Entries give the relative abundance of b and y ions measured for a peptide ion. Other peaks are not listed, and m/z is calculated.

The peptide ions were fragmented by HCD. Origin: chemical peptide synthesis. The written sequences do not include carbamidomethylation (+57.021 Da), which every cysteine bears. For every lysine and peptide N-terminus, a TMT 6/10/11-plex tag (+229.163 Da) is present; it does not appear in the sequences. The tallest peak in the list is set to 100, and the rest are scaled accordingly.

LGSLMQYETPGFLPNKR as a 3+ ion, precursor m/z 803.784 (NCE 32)
175.119;18.8 (y1)
343.254;31.2 (b1)
372.240;18.8 (y4++)
400.276;6.2 (b2)
428.782;6.2 (y5++)
487.308;18.8 (b3)
579.353;100.0 (y8++)
600.392;56.2 (b4)
629.877;87.5 (y9++)
694.398;12.5 (y10++)
731.432;50.0 (b5)
743.473;43.8 (y4)
775.930;18.8 (y11++)
839.959;12.5 (y12++)
856.557;12.5 (y5)
859.491;81.2 (b6)
905.480;18.8 (y13++)
962.022;6.2 (y14++)
1005.538;6.2 (y15++)
1022.554;18.8 (b7)
1034.048;37.5 (y16++)
1060.646;12.5 (y7)
1118.116;18.8 (b16++)
1151.597;43.8 (b8)
1157.699;81.2 (y8)
1252.645;31.2 (b9)
1258.747;18.8 (y9)
1387.790;12.5 (y10)
1550.853;6.2 (y11)

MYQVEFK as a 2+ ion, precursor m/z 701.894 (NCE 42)
361.211;100.0 (b1)
376.276;48.0 (y1)
523.344;47.0 (y2)
524.274;52.0 (b2)
652.333;78.0 (b3)
879.514;6.0 (y5)
880.444;25.0 (b5)
1027.512;6.0 (b6)
1042.577;9.0 (y6)

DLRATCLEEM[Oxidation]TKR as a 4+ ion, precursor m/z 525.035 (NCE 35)
175.119;18.2 (y1)
266.692;13.6 (y2++)
307.695;9.1 (b3++)
345.197;100.0 (b1)
390.734;4.5 (y4++)
455.255;4.5 (y5++)
458.281;4.5 (b2)
473.753;9.1 (b6++)
519.776;4.5 (y6++)
530.295;9.1 (b7++)
576.318;4.5 (y7++)
584.981;40.9 (y12+++)
594.816;22.7 (b8++)
641.674;4.5 (b12+++)
656.334;4.5 (y8++)
659.337;18.2 (b9++)

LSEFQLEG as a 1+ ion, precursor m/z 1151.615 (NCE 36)
343.254;48.0 (b1)
430.286;39.0 (b2)
559.329;100.0 (b3)
706.397;57.0 (b4)
834.456;79.0 (b5)
947.540;17.0 (b6)
1076.583;8.0 (b7)